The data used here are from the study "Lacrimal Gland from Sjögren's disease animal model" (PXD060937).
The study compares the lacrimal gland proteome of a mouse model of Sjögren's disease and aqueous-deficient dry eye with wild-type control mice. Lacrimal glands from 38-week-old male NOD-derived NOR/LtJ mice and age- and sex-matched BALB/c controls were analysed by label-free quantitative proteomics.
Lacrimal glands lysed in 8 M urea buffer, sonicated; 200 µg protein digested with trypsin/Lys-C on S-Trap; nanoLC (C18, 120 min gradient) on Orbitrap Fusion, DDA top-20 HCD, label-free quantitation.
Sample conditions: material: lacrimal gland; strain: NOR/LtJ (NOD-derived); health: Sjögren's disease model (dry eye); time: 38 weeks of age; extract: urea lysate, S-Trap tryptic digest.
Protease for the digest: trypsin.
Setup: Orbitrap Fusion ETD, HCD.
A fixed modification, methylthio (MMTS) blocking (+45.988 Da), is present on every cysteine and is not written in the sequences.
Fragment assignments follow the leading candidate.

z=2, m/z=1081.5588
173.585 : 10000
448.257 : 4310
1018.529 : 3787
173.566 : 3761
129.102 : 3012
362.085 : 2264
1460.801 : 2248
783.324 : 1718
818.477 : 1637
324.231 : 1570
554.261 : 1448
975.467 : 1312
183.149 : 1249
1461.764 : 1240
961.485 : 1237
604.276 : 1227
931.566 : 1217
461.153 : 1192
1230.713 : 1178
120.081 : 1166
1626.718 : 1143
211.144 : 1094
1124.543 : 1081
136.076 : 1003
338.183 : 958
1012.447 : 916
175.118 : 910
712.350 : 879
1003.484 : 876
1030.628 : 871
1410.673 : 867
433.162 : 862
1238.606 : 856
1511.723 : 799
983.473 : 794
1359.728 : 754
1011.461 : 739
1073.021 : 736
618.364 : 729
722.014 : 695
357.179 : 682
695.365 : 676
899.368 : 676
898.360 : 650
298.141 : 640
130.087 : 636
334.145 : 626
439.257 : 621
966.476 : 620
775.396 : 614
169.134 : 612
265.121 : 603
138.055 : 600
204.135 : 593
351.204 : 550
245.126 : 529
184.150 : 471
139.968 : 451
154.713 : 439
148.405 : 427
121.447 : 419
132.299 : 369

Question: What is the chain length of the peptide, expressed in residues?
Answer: 20 residues.

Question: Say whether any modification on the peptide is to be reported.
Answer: Nope.

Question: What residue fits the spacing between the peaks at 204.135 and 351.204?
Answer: Peak-to-peak difference 147.069; matches phenylalanine (F), residue mass 147.068.

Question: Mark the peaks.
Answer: 448.257: y4 | 129.102: y1-H2O | 362.085: internal PCD | 1460.801: y14 | 818.477: y8 | 931.566: y9 | 461.153: internal PCDV | 1230.713: y12 | 120.081: imm. F | 1030.628: y10 | 618.364: y6 | 130.087: y1-NH3 | 204.135: y2 | 351.204: y3

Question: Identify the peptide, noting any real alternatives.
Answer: KIPCDVTEAEVISLGLPFGK [high]

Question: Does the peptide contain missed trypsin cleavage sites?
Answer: 1 found, after K1.

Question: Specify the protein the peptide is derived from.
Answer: Polypyrimidine tract-binding protein 3 (Ptbp3, Q8BHD7), residues 36 to 55.